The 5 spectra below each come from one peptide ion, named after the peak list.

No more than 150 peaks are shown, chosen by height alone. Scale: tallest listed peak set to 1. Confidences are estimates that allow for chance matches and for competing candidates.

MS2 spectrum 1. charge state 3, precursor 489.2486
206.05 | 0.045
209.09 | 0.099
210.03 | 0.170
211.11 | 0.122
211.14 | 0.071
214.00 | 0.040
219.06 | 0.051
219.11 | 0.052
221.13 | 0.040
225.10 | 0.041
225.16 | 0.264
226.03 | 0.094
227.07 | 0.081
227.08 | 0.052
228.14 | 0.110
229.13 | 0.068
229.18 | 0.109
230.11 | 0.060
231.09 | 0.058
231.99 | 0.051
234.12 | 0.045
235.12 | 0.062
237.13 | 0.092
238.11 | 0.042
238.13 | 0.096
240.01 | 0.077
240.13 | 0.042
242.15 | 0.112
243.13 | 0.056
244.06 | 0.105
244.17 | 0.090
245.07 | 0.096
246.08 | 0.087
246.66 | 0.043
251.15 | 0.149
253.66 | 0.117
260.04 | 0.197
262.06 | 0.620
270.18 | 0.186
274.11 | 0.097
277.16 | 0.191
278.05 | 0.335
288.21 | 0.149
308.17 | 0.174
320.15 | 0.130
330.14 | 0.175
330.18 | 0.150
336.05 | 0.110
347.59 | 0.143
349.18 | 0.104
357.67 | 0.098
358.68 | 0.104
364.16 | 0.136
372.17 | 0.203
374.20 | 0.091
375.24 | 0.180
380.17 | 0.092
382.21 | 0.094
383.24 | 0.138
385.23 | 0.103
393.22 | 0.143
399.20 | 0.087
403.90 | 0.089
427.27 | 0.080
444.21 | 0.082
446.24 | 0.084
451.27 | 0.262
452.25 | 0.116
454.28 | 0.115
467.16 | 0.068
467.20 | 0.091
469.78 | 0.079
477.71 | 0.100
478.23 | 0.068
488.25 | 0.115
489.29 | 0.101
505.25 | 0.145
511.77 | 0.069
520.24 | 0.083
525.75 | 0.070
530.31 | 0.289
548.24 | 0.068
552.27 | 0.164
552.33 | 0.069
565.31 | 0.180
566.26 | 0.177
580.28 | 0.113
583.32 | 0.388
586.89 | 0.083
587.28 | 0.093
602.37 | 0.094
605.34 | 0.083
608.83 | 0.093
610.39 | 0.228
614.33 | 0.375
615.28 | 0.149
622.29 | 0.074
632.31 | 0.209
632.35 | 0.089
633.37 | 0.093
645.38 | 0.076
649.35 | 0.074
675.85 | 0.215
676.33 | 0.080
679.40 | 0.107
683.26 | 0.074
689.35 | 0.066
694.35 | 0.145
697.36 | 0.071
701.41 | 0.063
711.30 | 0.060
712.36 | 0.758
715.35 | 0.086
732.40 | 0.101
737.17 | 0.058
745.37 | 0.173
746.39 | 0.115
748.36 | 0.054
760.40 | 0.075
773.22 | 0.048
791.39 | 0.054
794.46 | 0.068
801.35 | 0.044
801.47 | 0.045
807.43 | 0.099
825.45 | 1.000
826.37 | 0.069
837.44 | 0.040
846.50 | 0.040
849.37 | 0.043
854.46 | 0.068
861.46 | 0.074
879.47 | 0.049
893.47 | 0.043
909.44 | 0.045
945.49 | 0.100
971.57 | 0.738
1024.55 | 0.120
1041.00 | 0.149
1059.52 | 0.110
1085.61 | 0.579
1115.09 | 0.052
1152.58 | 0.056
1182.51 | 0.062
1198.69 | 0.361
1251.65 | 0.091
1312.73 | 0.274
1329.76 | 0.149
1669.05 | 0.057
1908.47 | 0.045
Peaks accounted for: 288.21 -> y2 +LR | 530.31 -> y4 +NQ | 732.40 -> y6 +TT | 879.47 -> y7 +F | 1152.58 -> y10 +SGE | 1251.65 -> y11 +V | 614.33 -> y5-NH3 | 861.46 -> y7-H2O
Top hit: VDVSGEFTTNQLR (confidence 0.90)
Modified residues: none; Elemental formula: C62H100N18O23; Monoisotopic mass: 1464.7209 Da; From protein: Protein PET54 (PET54, P10834)

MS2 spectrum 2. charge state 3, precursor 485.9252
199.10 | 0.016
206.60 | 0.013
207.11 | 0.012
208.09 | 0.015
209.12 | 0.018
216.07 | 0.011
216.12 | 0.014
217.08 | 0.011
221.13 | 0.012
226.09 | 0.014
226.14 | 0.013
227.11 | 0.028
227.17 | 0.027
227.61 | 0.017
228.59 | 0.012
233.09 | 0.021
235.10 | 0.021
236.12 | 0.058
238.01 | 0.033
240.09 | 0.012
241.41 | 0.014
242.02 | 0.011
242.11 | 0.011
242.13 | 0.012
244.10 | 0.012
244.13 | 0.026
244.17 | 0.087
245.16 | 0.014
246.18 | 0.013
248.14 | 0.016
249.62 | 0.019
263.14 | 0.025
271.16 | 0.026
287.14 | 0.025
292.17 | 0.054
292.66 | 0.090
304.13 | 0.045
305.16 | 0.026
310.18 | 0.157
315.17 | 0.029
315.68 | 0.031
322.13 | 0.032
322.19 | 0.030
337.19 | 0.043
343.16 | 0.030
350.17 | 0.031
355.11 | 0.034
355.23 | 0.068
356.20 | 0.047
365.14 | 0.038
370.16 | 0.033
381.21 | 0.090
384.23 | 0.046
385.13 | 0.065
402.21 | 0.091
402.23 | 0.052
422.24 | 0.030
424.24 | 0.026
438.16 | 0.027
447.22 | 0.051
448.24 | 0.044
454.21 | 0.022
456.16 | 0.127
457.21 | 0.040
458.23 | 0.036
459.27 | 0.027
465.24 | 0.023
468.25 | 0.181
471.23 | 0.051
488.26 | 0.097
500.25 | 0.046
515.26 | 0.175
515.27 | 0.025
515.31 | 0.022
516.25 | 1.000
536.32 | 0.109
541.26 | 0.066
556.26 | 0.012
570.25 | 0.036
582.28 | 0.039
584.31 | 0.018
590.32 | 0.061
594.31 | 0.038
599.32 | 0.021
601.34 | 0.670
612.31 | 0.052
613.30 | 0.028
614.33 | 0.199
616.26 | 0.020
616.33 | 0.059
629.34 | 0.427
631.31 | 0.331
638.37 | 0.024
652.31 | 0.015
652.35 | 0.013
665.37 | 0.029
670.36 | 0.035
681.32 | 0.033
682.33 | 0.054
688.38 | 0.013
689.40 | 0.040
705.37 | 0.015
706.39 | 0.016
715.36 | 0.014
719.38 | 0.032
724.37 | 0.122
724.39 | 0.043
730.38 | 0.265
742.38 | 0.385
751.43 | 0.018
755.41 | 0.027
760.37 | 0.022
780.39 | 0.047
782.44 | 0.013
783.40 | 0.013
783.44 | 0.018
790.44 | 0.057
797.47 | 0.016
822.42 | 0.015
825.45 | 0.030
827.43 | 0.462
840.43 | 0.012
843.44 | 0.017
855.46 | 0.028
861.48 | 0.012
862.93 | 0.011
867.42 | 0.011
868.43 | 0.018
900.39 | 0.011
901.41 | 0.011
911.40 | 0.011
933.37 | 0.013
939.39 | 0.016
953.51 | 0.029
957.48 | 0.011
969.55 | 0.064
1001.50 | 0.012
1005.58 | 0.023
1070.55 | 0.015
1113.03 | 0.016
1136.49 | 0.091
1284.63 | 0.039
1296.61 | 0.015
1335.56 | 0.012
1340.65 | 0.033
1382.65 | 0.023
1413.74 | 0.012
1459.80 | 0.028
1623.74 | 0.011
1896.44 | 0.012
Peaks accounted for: 310.18 -> y2 +YK | 381.21 -> y3 +A | 468.25 -> y4 +S | 631.31 -> y5 +Y | 730.38 -> y6 +V | 827.43 -> y7 +P | 402.21 -> b4 | 516.25 -> b5 +N | 629.34 -> b6 +L | 315.17 -> b6++ | 825.45 -> b8 +PV | 292.17 -> y2-H2O | 613.30 -> y5-H2O | 249.62 -> b5-H2O++ | 612.31 -> b6-NH3 | 488.26 -> a5 | 601.34 -> a6 | 447.22 -> int. PVYS | 681.32 -> int. PVYSAY
Top hit: SRTGNLPVYSAYK (confidence 0.99)
Modified residues: none; Elemental formula: C65H102N18O20; Monoisotopic mass: 1454.7518 Da; From protein: Large ribosomal subunit protein mL49 (IMG2, P25642)

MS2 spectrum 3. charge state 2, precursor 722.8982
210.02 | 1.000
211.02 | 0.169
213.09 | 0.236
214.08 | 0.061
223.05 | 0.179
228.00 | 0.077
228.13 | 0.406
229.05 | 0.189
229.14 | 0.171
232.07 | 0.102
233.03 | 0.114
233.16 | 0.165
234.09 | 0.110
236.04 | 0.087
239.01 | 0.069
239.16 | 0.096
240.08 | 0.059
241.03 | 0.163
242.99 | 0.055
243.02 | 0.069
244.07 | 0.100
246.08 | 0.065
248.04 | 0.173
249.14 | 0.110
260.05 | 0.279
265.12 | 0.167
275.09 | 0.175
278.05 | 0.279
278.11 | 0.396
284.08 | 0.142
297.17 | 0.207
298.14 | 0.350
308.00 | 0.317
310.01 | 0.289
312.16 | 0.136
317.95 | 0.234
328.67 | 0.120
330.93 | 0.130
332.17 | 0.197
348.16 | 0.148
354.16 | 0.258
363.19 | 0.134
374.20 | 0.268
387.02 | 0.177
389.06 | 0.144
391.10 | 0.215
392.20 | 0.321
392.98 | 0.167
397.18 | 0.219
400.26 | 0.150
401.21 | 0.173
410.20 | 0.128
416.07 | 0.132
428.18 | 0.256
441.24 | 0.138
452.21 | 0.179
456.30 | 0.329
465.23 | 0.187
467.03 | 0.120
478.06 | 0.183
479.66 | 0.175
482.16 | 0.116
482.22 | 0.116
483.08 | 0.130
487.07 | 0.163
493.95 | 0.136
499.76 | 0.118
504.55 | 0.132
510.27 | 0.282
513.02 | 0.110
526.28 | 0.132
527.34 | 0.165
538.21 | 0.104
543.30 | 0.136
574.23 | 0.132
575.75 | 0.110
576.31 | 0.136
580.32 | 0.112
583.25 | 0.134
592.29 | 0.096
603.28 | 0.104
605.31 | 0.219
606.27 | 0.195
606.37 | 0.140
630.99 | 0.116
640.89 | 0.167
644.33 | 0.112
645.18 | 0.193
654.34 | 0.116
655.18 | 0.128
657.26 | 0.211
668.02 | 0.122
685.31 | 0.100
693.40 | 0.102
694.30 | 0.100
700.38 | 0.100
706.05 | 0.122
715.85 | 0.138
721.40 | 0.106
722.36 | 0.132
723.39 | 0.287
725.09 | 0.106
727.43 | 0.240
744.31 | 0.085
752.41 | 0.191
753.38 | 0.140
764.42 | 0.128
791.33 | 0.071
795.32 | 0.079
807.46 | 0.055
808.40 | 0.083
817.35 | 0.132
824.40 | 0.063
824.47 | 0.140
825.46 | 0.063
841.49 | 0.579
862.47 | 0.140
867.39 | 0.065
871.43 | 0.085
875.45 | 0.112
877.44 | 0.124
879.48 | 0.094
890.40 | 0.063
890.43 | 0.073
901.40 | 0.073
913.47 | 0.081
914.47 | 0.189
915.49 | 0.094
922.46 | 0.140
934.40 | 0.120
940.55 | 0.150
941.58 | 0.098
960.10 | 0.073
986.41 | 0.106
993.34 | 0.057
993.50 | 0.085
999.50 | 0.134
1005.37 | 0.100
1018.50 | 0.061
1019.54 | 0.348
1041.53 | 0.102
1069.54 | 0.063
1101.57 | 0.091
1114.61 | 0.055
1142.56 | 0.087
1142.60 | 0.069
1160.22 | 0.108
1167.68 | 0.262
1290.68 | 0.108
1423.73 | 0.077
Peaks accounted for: 456.30 -> y4 | 527.34 -> y5 +A | 841.49 -> y8 +NSI | 940.55 -> y9 +V | 1167.68 -> y11 +IN | 278.11 -> b2 +YN | 824.47 -> y8-NH3 | 1069.54 -> b10-NH3
Top hit: YNINVNSIAPLAR (confidence 0.90)
Modified residues: none; Elemental formula: C64H105N19O19; Monoisotopic mass: 1443.7834 Da; From protein: Peroxisomal hydratase-dehydrogenase-epimerase (FOX2, Q02207)

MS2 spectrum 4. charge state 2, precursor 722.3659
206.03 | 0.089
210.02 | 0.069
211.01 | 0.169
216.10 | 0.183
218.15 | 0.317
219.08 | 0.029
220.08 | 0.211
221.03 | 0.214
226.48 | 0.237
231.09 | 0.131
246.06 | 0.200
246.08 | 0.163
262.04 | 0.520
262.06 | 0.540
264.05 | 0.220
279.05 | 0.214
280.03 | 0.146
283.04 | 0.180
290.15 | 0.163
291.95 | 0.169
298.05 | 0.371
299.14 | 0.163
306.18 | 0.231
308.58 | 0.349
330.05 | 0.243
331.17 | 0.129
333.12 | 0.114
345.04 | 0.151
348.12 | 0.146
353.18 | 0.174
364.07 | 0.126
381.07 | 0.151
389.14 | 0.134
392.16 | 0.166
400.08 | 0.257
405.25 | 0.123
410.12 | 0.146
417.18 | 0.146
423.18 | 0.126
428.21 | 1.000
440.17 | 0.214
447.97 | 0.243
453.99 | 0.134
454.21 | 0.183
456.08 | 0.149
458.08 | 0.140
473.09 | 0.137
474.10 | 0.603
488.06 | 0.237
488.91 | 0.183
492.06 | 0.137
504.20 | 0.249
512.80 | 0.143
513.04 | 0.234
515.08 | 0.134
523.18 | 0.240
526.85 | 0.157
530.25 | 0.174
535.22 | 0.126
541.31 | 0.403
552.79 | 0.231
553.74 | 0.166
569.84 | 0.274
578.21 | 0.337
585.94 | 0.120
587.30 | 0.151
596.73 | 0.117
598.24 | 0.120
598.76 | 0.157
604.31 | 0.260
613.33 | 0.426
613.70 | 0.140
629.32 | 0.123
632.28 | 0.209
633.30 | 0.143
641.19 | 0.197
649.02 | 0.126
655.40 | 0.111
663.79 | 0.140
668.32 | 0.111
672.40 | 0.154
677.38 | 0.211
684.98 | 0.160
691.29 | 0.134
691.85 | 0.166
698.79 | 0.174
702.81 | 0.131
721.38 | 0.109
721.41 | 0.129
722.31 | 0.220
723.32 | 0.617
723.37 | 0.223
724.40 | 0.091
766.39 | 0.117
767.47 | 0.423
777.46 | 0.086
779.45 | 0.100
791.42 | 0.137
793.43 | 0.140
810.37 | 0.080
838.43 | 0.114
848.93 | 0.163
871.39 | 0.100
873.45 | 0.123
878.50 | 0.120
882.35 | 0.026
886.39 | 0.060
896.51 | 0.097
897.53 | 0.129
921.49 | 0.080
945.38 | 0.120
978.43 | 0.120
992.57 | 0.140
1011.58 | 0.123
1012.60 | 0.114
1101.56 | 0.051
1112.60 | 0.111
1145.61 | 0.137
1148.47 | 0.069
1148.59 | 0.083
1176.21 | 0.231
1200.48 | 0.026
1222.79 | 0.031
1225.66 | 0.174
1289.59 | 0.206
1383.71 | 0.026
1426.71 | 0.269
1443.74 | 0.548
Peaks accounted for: 218.15 -> y2 +AK | 541.31 -> y5 +HVS | 767.47 -> y7 +LI | 896.51 -> y8 +E | 1225.66 -> y11 +NTN | 613.33 -> y11++ | 219.08 -> b2 +SM | 333.12 -> b3 +N | 878.50 -> y8-H2O | 886.39 -> b8-NH3 | 1443.74 -> precursor
Top hit: SMNTNELIHVSAK (confidence 0.90)
Modified residues: none; Elemental formula: C60H102N18O21S; Monoisotopic mass: 1442.7188 Da; From protein: Protein PET20, mitochondrial (PET20, Q99373)

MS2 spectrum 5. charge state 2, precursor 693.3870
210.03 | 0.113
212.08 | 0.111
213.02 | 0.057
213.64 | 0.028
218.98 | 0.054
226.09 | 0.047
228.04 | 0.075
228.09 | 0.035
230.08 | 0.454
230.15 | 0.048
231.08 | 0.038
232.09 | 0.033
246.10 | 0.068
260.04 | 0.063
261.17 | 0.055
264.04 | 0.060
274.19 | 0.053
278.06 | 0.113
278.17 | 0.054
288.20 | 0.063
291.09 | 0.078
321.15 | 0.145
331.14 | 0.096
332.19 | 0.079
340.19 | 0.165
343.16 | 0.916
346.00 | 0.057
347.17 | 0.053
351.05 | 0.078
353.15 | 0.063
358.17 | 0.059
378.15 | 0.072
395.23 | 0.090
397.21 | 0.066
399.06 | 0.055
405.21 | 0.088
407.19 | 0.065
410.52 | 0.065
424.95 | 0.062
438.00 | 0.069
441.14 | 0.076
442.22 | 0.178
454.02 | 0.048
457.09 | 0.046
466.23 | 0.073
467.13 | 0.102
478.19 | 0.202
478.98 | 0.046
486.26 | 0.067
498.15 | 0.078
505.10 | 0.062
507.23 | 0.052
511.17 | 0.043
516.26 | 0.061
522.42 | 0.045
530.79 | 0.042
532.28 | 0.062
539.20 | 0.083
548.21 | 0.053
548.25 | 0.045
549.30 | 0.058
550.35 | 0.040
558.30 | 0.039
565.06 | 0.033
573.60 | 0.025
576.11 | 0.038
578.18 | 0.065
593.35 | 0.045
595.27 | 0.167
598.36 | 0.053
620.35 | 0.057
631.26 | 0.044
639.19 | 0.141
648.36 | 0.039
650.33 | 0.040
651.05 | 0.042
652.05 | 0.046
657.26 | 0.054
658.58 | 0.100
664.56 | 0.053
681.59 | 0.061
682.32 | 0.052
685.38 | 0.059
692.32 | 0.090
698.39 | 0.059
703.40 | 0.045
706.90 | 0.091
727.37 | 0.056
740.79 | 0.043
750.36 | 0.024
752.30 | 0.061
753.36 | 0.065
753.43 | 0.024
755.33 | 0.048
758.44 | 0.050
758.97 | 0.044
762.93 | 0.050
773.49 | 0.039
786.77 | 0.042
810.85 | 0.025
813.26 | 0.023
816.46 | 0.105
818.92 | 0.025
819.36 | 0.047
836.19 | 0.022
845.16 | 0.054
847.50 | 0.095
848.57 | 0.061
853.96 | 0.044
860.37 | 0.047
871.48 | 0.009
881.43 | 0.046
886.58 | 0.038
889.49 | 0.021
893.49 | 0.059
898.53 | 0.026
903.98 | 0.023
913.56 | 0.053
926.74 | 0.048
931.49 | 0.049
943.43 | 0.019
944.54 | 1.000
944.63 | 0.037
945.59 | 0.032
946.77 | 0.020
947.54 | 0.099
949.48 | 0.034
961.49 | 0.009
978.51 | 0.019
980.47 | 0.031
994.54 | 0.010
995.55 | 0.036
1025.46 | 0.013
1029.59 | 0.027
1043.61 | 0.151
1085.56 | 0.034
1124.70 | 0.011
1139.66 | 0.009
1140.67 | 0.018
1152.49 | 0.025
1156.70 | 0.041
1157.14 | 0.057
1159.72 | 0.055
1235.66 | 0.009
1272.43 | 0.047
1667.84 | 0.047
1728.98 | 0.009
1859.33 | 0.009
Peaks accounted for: 395.23 -> y3 +FTK | 847.50 -> y7 | 944.54 -> y8 +P | 1043.61 -> y9 +V | 1156.70 -> y10 +I | 230.08 -> b2 +ND | 343.16 -> b3 +I | 442.22 -> b4 +V | 230.15 -> y2-H2O | 1139.66 -> y10-NH3 | 340.19 -> int. PLE | 231.08 -> b2 isotope
Top hit: NDIVPPLEIFTK (confidence 0.90)
Modified residues: none; Elemental formula: C65H104N14O19; Monoisotopic mass: 1384.7602 Da; From protein: Ribonuclease P protein component, mitochondrial (RPM2, Q02773)

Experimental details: The sample was sourced from Saccharomyces cerevisiae. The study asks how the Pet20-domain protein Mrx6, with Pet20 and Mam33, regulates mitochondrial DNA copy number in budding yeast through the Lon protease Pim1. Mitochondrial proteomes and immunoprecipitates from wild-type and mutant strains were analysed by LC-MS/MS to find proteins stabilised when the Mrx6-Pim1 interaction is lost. Peptides were produced with trypsin as the protease. Instrument | impact II. Note that fragments of known charge are reported as if singly charged.